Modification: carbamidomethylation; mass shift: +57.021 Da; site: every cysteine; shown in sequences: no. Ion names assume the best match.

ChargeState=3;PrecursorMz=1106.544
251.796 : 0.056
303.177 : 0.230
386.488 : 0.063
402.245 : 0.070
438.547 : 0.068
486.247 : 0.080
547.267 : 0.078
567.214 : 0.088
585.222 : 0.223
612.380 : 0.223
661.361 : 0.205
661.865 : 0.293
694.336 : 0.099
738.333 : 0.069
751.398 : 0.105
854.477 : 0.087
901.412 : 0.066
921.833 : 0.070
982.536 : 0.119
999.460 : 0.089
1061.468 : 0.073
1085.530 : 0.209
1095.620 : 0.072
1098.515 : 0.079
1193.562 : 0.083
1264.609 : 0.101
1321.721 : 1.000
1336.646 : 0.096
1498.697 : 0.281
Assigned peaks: 303.177 (y2) | 402.245 (y3) | 612.380 (y5) | 661.361 (y11++) | 661.865 (y11++ M+1) | 854.477 (y7) | 982.536 (y8) | 1095.620 (y9) | 1321.721 (y11)
Proposed sequence: KMDLDNSGSLSVDEFMNLPELQQNPLVQR (high, 90%)
Mods: none; Elemental formula: C141H229N39O49S2; Calculated mass: 3316.6068 Da; Explained intensity: 53%; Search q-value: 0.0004; Source protein: EF-hand domain-containing protein (TRIADDRAFT_49810, B3RJK3); Precursor neutral mass: 3316.610 Da

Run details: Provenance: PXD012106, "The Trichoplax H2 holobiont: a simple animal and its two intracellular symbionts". Taxon: Trichoplax sp. H2. Experimental condition: material: whole animals. For digestion, trypsin was used. Spectra were acquired by HCD fragmentation; the instrument was Q Exactive.